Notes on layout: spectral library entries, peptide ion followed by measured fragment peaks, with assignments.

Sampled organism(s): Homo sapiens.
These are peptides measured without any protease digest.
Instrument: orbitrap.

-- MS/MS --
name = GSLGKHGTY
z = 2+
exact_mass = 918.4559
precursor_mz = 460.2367
MZ	Height	Annotation
69.045	0.053
70.066	0.068
72.081	0.036
74.061	0.040	T immonium
84.045	0.011
84.082	0.190	K-NH3 immonium
84.178	0.011
86.097	1.000	L/I immonium
99.056	0.093
110.072	0.110	H immonium
117.066	0.169	a2+
129.102	0.227
131.082	0.013	int. GT-CO
136.076	0.211	Y immonium
143.119	0.010
145.061	0.162	b2+
159.077	0.042	int. GT
165.055	0.078
173.129	0.143	int. SL-CO
182.082	0.220	y1+
186.124	0.062	int. GK
195.088	0.068	int. HG
201.124	0.041	int. SL
212.140	0.064
219.453	0.018
219.479	0.010
231.124	0.112
240.134	0.107	b3-H2O+
265.117	0.010	y2-H2O+
283.130	0.045	y2+
296.136	0.018	int. HGT
305.173	0.078
323.183	0.041	int. GKH
331.668	0.035	y6++
355.700	0.013
360.695	0.021	b8-H2O++
369.697	0.030	b8++
416.224	0.060
418.257	0.036
431.726	0.034	y8++
432.256	0.056
442.233	0.023
451.230	0.060	prec-H2O++
463.244	0.030
477.210	0.192	y4+
481.254	0.117
493.288	0.015
562.313	0.077	b6-H2O+
594.336	0.050
605.303	0.055	y5+
619.356	0.011
637.337	0.012	b7+
644.315	0.155	y6-H2O+
662.326	0.577	y6+
675.364	0.011
720.377	0.025	b8-H2O+
738.388	0.024	b8+
757.396	0.057	y7-H2O+
759.399	0.052
773.337	0.013
775.410	0.292	y7+
815.375	0.081
838.350	0.012
Reliability: 99%

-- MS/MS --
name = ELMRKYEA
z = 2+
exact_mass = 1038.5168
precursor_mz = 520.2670
MZ	Height	Annotation
72.082	0.106
74.061	0.321
84.045	0.332	E-H2O immonium
84.081	0.237	K-NH3 immonium
86.097	0.223	L/I immonium
87.056	0.061
91.059	0.055
99.056	0.134
102.056	0.193	a1+
104.053	0.283	M immonium
110.072	0.294
120.081	0.040
129.103	0.204
136.076	0.811	Y immonium
139.087	0.034
143.082	0.050
145.061	0.090
155.082	0.034
157.097	0.145
165.055	0.075
167.056	0.160
168.057	0.036
179.104	0.103
182.080	0.127
187.091	0.083
195.113	0.122
197.129	0.163
201.087	0.528	y2-H2O+
205.101	0.136
210.088	0.089
212.140	0.035
215.088	0.070
215.139	0.628	a2+
219.098	0.067	y2+
228.098	0.306
233.096	0.058
233.125	0.102
243.135	0.115	b2+
246.108	0.090
249.099	0.073
252.110	0.118
265.119	0.128
267.110	0.153
279.098	0.051
293.114	0.181
296.127	0.060
299.063	0.302
301.152	0.041
344.977	0.046
359.028	0.041
363.143	0.043
366.178	0.124
381.153	0.045
416.040	0.096
433.184	0.238
449.237	0.058
480.216	0.055
481.219	0.083
510.260	0.036	y4+
512.266	0.316	b4-H2O+
529.291	0.093
530.279	0.063	b4+
541.238	0.057
544.217	0.035
545.212	0.087
547.307	0.037
562.227	0.125
599.119	0.419
612.263	0.054
640.362	0.270	b5-H2O+
644.273	0.042
658.372	0.304	b5+
661.295	0.149
662.297	0.326
666.358	0.125	y5+
690.947	0.104
708.351	0.176
719.052	0.070
751.393	0.138
763.310	0.076
775.443	0.376
779.387	0.040	y6-H2O+
780.377	0.039	y6-NH3+
785.416	0.223
793.322	0.180
793.442	0.135	a6+
797.399	0.624	y6+
803.430	0.507	b6-H2O+
821.439	0.424	b6+
833.329	0.098
904.472	0.232
910.482	0.218	y7+
922.485	0.081	a7+
932.474	0.259	b7-H2O+
950.476	0.405	b7+
968.489	0.219
995.441	0.047
1003.517	0.088
1021.515	0.676
1039.526	1.000	prec+
Reliability: 99%

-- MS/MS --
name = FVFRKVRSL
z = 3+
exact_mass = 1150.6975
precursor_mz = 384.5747
MZ	Height	Annotation
84.045	0.013
84.082	0.032	K-NH3 immonium
86.097	0.099	L/I immonium
91.055	0.011
110.072	0.033
115.087	0.010
119.050	0.014
120.081	1.000	F immonium
129.103	0.030
136.076	0.112
165.055	0.018
182.081	0.023
205.101	0.014
219.150	0.256	a2+
247.144	0.024	b2+
287.152	0.018
474.306	0.017	y4+
602.401	0.049	y5+
792.485	0.159
888.552	0.053
891.553	0.109
905.569	0.534	y7+
987.605	0.035	y8-NH3+
1004.637	0.507	y8+
1151.707	0.110	prec+
Reliability: 99%

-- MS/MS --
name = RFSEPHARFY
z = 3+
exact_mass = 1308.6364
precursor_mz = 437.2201
MZ	Height	Annotation
102.054	0.123	E immonium
110.072	0.498	H immonium
112.087	0.040	R-NH3 immonium
115.088	0.010
120.082	0.114	F immonium
129.103	0.163
136.076	0.221	Y immonium
146.175	0.011
157.108	0.035
159.076	0.034
162.103	0.014
165.055	0.050
182.082	0.069	y1+
189.114	0.014
199.073	0.013
207.125	0.075	int. PH-CO
209.103	0.018	int. HA
211.119	0.096
217.134	0.041
218.067	0.073
228.145	0.032	int. AR
231.171	0.014
235.119	0.151	int. PH
245.129	0.010
246.157	0.016
259.156	0.044
265.645	0.041
270.636	0.010
276.182	0.012	a2+
287.151	0.023	b2-NH3+
304.178	0.061	b2+
304.378	0.019
305.170	0.013
322.191	0.011
327.840	0.013
329.150	0.051	y2+
331.116	0.086
333.842	0.011
338.184	0.010
343.740	0.020
346.188	0.013
352.171	0.028
355.178	0.012
358.190	0.011
363.214	0.050	a3+
363.688	0.070
365.204	0.027	int. HAR
373.198	0.077	b3-H2O+
374.185	0.039	b3-NH3+
376.862	0.019
377.685	0.017	b6++
379.260	0.017
391.210	0.179	b3+
393.227	0.122
462.248	0.021
472.230	0.018
474.244	0.018
475.233	0.072
482.741	0.027	b8-NH3++
485.255	0.071	y3+
490.241	0.027
491.257	0.012	b8++
492.257	0.523	a4+
495.244	0.013
502.240	0.037	b4-H2O+
503.233	0.070
520.253	1.000	b4+
530.279	0.068
549.318	0.011
556.290	0.792	y4+
557.379	0.029
558.381	0.072
600.282	0.016	b5-NH3+
617.306	0.205	b5+
627.333	0.125
676.318	0.015	y5-NH3+
686.472	0.023
693.343	0.831	y5+
703.333	0.016
790.402	0.334	y6+
1146.581	0.121
1309.641	0.532	prec+
Reliability: 99%

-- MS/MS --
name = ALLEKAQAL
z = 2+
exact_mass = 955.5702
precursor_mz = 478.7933
MZ	Height	Annotation
70.066	0.081
72.082	0.048
74.061	0.020
84.045	0.026	E-H2O immonium
84.082	0.109	K-NH3 immonium
86.097	1.000	L/I immonium
88.040	0.011
101.072	0.012	Q immonium
102.056	0.018	E immonium
110.072	0.054
120.081	0.049
129.103	0.251
132.102	0.201	y1+
136.076	0.067
155.119	0.013
157.134	0.912	a2+
159.092	0.021
165.055	0.023
170.061	0.026
171.077	0.018
182.081	0.037
185.129	0.391	b2+
195.113	0.010
197.129	0.013
199.181	0.052	int. LL-CO
200.103	0.059	int. AQ
200.140	0.010	int. KA
203.139	0.080	y2+
207.099	0.016
212.140	0.013
215.139	0.051	int. LE-CO
219.080	0.022
227.175	0.023	int. LL
240.134	0.049	int. EK-H2O
243.134	0.053	int. LE
251.151	0.010
253.191	0.014
258.145	0.022	int. EK
259.123	0.016
270.161	0.095
271.141	0.044	int. AQA
283.177	0.012
291.134	0.011
298.156	0.036
298.213	0.030	b3+
311.173	0.023	int. EKA-H2O
313.189	0.033	y3-H2O+
314.171	0.022	y3-NH3+
320.162	0.017
328.198	0.025	int. KAQ
329.183	0.026	int. EKA
331.199	0.020	y3+
341.264	0.010
352.197	0.014
357.176	0.011
369.261	0.028
371.229	0.035	int. LEK
381.157	0.043
382.208	0.022
385.207	0.013	y4-NH3+
399.235	0.056	int. KAQA
422.204	0.022
424.256	0.056
427.250	0.011
439.230	0.013
440.214	0.014
442.267	0.102	int. LEKA
451.231	0.043
457.239	0.020	int. EKAQ
459.292	0.024
482.262	0.014
485.233	0.010
493.239	0.015
510.266	0.028
511.253	0.016
513.305	0.025	y5-NH3+
528.280	0.025
530.332	0.154	y5+
552.310	0.011
553.304	0.021
556.273	0.011
570.328	0.088
608.376	0.018	b6-H2O+
613.362	0.017
623.343	0.015
624.341	0.028
626.390	0.025	b6+
641.362	0.139	y6-H2O+
642.354	0.041	y6-NH3+
659.373	0.198	y6+
714.420	0.016
754.447	0.042	b7+
755.431	0.031	y7-NH3+
772.456	0.253	y7+
800.455	0.024
803.463	0.019
825.476	0.019	b8+
911.437	0.025
Reliability: 99%

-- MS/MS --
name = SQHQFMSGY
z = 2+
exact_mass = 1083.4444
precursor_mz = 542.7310
MZ	Height	Annotation
84.045	0.269	Q-NH3 immonium
84.082	0.267
86.097	1.000
87.056	0.032
88.040	0.031
91.055	0.020
101.071	0.349	Q immonium
102.056	0.039
104.053	0.121	M immonium
110.072	0.239	H immonium
117.067	0.022
119.050	0.020
120.081	0.151	F immonium
129.066	0.056
129.103	0.325
132.103	0.277
136.063	0.038
136.076	0.507	Y immonium
141.067	0.019
146.064	0.023
165.055	0.185
171.077	0.034
173.129	0.198
182.082	0.506	y1+
191.086	0.018
193.098	0.102
196.145	0.031
197.129	0.126
198.088	0.047	b2-H2O+
199.072	0.044	b2-NH3+
199.146	0.019
201.124	0.092
214.156	0.134
216.099	0.063	b2+
217.083	0.027
219.081	0.021
219.134	0.387
219.302	0.027
224.140	0.033
225.124	0.047
239.103	0.196	y2+
242.150	0.140
257.126	0.031
266.125	0.057
284.162	0.020
289.115	0.042
305.174	0.021
311.174	0.021
312.156	0.044
325.190	0.021
326.138	0.030	y3+
329.183	0.148
330.171	0.041
335.149	0.031	b3-H2O+
339.205	0.038
345.145	0.048
347.194	0.039
347.230	0.023
347.724	0.034
352.238	0.020
353.164	0.049	b3+
353.223	0.020
368.196	0.029
369.263	0.029
369.738	0.022
385.219	0.024
395.188	0.017
460.268	0.019
462.286	0.023
463.269	0.036
464.258	0.060
480.301	0.040
481.207	0.068	b4+
481.289	0.098
498.307	0.134
591.331	0.066
592.313	0.074
608.357	0.066
609.340	0.259
626.367	0.144
628.284	0.124	b5+
677.408	0.030
694.435	0.042
695.382	0.025
704.415	0.029
705.402	0.041
719.381	0.053
721.440	0.096
722.425	0.174
739.448	0.091
759.325	0.026	b6+
827.473	0.021
832.478	0.039
833.463	0.022
844.498	0.068
849.502	0.110
850.491	0.073
936.527	0.019
1050.598	0.047
1067.636	0.075
Reliability: 99%